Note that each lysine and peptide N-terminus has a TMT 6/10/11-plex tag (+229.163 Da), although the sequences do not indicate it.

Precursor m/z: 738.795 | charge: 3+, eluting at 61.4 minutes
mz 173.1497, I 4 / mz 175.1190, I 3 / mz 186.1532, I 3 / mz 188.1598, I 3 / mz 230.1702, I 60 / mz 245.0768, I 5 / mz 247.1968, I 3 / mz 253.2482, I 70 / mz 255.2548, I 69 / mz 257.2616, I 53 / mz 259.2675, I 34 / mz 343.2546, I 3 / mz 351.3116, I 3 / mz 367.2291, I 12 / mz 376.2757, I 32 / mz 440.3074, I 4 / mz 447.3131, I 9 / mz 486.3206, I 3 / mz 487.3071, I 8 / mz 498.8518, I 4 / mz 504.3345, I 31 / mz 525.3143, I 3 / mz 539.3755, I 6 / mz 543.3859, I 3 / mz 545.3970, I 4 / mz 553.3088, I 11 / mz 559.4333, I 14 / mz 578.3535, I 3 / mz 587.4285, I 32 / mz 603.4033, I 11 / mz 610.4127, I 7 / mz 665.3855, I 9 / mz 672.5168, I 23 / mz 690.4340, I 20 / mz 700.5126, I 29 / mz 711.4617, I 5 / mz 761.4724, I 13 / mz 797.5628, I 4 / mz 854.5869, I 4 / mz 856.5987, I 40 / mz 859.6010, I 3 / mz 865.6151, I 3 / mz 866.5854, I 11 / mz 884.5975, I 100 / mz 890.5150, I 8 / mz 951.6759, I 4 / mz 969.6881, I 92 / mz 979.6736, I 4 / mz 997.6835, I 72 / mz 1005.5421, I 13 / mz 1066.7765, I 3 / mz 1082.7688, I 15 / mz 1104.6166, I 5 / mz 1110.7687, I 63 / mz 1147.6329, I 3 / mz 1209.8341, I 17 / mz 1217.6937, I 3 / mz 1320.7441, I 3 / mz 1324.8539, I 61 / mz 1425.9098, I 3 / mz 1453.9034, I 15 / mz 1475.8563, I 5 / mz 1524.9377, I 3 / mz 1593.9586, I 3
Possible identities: {"KLPSILVDEASVQK": "very strong, 99%"}
Molecular formula: C92[13C]12H179N20[15N]3O28; Source protein: Proteasome subunit alpha type (KIW84_010262, A0A9D4YJD4); Location: 51-64; Precursor neutral mass: 2213.363 Da; Stretches of unproven order: none
Peak labels:
376.28  y1 +K
504.33  y2 +Q
603.40  y3 +V
690.43  y4 +S
761.47  y5 +A
890.52  y6 +E
1005.54  y7 +D
1104.62  y8 +V
1217.69  y9 +L
587.43  b1 +K
700.51  b2 +L
797.56  b3 +P
884.60  b4 +S
997.68  b5 +I
1110.77  b6 +L
1209.83  b7 +V
1324.85  b8 +D
1453.90  b9 +E
1524.94  b10 +A
486.32  y2-H2O
487.31  y2-NH3
866.59  b4-H2O
979.67  b5-H2O
1593.96  b11-H2O
559.43  a1
672.52  a2
856.60  a4
969.69  a5
1082.77  a6
1425.91  a9
245.08  internal-DE
230.17  whole tag

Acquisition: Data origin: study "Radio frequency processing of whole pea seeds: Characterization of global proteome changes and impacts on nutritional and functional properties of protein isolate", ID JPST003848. In terms of species, the sample is from Lathyrus oleraceus subsp. oleraceus. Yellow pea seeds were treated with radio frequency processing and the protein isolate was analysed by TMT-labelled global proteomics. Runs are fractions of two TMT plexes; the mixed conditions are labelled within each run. Experimental condition: material: seed protein isolate. enzyme=trypsin. What were the spectra measured on? Q Exactive.